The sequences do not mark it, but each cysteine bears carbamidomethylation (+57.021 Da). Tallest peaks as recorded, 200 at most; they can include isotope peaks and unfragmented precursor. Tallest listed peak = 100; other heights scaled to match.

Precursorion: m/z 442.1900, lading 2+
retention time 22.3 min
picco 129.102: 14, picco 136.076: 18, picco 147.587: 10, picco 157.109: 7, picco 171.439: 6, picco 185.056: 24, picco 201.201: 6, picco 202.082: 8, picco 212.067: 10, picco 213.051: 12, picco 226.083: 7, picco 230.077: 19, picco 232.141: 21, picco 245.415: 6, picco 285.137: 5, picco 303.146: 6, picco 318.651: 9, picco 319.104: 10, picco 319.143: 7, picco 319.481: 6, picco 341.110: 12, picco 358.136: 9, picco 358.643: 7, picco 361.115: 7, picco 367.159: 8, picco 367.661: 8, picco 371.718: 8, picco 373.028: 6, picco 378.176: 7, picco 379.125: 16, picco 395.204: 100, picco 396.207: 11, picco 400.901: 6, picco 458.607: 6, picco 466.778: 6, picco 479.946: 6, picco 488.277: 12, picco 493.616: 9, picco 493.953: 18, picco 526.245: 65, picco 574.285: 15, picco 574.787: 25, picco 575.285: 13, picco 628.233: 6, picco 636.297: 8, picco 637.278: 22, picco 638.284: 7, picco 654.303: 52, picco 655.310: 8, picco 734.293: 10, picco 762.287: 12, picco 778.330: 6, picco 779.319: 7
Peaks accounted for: 232.14 y2, 395.20 y3, 526.25 y4, 654.30 y5, 230.08 b2, 358.14 b3, 378.18 y3-NH3, 637.28 y5-NH3, 319.14 y5-NH3++, 212.07 b2-H2O, 213.05 b2-NH3, 341.11 b3-NH3, 202.08 a2, 136.08 Imm-Y, 396.21 y3 iso1, 638.28 y5-NH3 iso1, 655.31 y5 iso1
ID: DNQMYRG
Confidence: 99%
Close rivals: none in contention
PTMs: none | Chemical formula: C35H54N12O13S | Theoretical neutral mass: 882.3654 Da | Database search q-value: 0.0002 | Protein match: Protein virilizer (LOC113498227, A0A7E5W057) | Position in protein: 205-211 | Species: Trichoplusia ni | Precursor neutral mass: 882.365 Da | Order not shown by the fragments: D1-N2, R6-G7

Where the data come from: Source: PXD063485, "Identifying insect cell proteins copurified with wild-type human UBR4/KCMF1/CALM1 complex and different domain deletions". Origin (species): Trichoplusia ni. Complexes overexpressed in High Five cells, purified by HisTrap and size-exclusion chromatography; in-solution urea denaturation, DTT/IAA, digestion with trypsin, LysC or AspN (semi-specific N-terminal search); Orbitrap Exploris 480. The digesting enzyme was Asp-N. Setup: Orbitrap Exploris 480, HCD.